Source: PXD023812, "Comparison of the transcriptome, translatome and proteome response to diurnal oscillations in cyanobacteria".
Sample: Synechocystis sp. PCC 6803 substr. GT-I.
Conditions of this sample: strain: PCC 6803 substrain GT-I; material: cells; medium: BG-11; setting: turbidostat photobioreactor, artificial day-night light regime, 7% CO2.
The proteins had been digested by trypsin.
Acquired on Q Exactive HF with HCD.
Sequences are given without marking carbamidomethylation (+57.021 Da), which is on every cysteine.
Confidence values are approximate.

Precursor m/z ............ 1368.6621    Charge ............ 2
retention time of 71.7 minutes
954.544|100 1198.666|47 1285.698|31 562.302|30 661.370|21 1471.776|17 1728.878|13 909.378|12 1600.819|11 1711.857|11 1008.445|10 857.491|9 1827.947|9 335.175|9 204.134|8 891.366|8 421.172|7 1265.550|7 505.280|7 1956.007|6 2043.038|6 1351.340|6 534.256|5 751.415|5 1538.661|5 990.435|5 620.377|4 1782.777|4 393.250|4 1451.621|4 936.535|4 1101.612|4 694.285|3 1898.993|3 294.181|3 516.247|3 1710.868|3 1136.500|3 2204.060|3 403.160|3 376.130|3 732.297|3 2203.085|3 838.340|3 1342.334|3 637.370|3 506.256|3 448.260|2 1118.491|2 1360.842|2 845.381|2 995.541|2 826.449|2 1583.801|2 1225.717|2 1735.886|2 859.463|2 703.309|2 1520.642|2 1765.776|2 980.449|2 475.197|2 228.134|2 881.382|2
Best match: SAFDLCSGAVQEWSPFPPVVGGLMGK
Conf.: very high
Close rivals: none found
Calculated monoisotopic mass: 2735.3087 Da; Mass error: +0.3 ppm; Matched intensity: 90%; Bond coverage: 20 of 25; Organism: Synechocystis sp.; Stretches of unproven order: S1-D4, P18-V19, G25-K26
Fragment matches:
y(2) 204.13
internal VQ 228.13
internal PPV 294.18
y(3) 335.18
internal CSGA 376.13
internal PPVV 393.25
b(4)-H2O 403.16
b(4) 421.17
y(4) 448.26
y(5) 505.28
b(5)-H2O 516.25
b(5) 534.26
y(6) 562.30
internal PFPPVV 637.37
y(7) 661.37
b(6) 694.29
b(8) 838.34
y(9) 857.49
a(9) 881.38
b(9)-H2O 891.37
b(9) 909.38
y(10) 954.54
a(10) 980.45
b(10)-H2O 990.44
b(10) 1008.45
y(11) 1101.61
b(11)-H2O 1118.49
b(11) 1136.50
y(12) 1198.67
b(12) 1265.55
y(13) 1285.70
b(13) 1451.62
y(14) 1471.78
b(14)-H2O 1520.64
b(14) 1538.66
y(15)-NH3 1583.80
y(15) 1600.82
y(16)-H2O 1710.87
y(16)-NH3 1711.86
y(16) 1728.88
b(16) 1782.78
y(17) 1827.95
y(18) 1898.99
y(19) 1956.01
y(20) 2043.04
y(21) 2203.09